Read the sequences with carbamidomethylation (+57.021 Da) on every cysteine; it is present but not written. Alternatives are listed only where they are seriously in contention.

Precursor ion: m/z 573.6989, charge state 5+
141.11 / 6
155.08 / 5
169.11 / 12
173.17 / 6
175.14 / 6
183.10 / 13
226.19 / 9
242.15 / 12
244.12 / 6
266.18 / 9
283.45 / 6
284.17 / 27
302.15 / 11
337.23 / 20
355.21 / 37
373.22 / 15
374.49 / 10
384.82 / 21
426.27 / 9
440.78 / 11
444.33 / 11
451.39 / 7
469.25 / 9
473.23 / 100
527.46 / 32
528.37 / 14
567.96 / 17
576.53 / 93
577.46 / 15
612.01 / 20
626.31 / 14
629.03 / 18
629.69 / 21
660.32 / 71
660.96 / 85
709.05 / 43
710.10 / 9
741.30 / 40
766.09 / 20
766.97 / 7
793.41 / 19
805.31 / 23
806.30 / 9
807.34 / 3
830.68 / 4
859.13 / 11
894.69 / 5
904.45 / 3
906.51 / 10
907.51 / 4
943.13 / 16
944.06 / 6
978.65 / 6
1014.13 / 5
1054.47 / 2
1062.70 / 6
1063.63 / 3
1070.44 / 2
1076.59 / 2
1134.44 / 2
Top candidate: (ac)-SATAATVPPAAPAGEGGPPAPPPNLTSNRR
Probability: 99%
Mods: acetylation on the N-terminus
Calculated mass: 2863.4577 Da
Error: +0.2 ppm
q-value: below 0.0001
Identified fragments:
175.14	y1
1054.47	y9
576.53	y10^2+
612.01	y11^2+
660.32	y12^2+
766.09	y15^2+
830.68	y16^2+
859.13	y17^2+
894.69	y18^2+
943.13	y19^2+
629.03	y19^3+
978.65	y20^2+
1014.13	y21^2+
1062.70	y22^2+
302.15	b3
373.22	b4
444.33	b5
183.10	b2-H2O
284.17	b3-H2O
355.21	b4-H2O
426.27	b5-H2O
626.31	b7-H2O
173.17	a2
709.05	y22^3+ or y13^2+
741.30	b8 or y23^3+

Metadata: The sample material stems from Mus musculus. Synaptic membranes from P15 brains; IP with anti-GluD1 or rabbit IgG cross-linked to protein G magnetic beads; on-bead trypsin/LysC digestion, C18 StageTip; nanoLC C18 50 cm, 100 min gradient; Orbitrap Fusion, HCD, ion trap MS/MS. Experimental condition: strain: Swiss; material: brain synaptic membrane fraction; time: postnatal day 15; extract: immunoprecipitation, on-bead tryptic digest. Digest: trypsin. Spectra from Orbitrap Fusion Lumos, fragmentation method HCD. Low-resolution MS/MS; allow 0.5 m/z on fragment masses.